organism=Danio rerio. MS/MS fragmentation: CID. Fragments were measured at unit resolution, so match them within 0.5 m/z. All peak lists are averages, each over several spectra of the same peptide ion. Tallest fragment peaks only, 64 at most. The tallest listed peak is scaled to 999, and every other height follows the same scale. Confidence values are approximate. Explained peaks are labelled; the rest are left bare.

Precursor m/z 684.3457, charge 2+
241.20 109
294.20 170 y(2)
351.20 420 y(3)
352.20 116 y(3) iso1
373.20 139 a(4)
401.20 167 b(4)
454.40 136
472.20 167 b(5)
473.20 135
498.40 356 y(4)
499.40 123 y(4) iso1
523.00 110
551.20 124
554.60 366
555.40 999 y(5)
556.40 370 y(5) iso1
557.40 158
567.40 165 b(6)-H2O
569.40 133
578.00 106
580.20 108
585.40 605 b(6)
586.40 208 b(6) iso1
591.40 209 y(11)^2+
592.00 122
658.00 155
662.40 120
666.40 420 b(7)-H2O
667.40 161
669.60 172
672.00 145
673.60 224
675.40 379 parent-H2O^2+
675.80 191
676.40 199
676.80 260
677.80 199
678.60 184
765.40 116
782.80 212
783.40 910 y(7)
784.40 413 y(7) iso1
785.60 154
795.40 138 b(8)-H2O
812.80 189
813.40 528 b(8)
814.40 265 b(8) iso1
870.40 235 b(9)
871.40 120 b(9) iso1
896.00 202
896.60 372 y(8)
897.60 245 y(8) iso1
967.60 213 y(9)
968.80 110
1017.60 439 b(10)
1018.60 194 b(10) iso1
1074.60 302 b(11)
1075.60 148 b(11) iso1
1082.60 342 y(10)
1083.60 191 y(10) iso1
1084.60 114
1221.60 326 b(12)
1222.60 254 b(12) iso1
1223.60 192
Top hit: DAVDAIVEGFGFK (prob. 99%)
Modifications: none | Cleavages seen: 10 of 12